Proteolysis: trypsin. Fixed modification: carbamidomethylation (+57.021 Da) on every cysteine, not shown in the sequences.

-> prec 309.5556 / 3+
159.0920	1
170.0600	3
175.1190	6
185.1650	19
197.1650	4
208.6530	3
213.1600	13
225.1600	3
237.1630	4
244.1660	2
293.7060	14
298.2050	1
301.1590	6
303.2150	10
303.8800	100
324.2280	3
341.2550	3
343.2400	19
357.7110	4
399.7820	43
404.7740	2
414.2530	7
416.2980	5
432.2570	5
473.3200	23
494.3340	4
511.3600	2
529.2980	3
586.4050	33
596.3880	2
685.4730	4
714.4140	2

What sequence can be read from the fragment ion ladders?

Precursor record: m/z 309.5556 | charge 3+ | neutral mass 925.645 Da.

Reading the y ions from the C-terminus, with water plus a proton (19.018) as the start:
y1 175.1190: +156.1012 = R
y2 303.2150: +128.0960 = K
y3 416.2980: +113.0830 = L/I
y4 473.3200: +57.0220 = G
y5 586.4050: +113.0850 = L/I
y6 685.4730: +99.0680 = V
Beyond the last y ion, up to the whole peptide (MH+): 241.18 = a gap (could be K + L/I, in either order)

The b ladder begins at 1.007 (a proton) and is read from the N-terminus:
b? 341.2550: +340.2477 = a stretch that the mass alone does not identify
b? 511.3600: +170.1050 = a gap (could be A + V, or G + L/I, in either order)
The last b ion falls 397.28 short of MH+ minus water, which corresponds to a stretch that the mass alone does not identify

From these steps alone: [241.18]VLGLKR. I and L are not distinguished.

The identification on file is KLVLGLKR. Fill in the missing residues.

The gap of 241.18 is KL, calculated 241.179.
The whole peptide comes to 925.644 Da, against 925.645 measured.

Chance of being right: 99%
Peak assignments: y1 = 175.1190; LV-CO internal = 185.1650; y3++ = 208.6530; LV internal = 213.1600; b2-NH3 = 225.1600; y4++ = 237.1630; y5++ = 293.7060; y2 = 303.2150; p-NH3+++ = 303.8800; b3-NH3 = 324.2280; b3 = 341.2550; y6++ = 343.2400; y7++ = 399.7820; y3 = 416.2980; y4 = 473.3200; b5-NH3 = 494.3340; b5 = 511.3600; y5 = 586.4050; y6 = 685.4730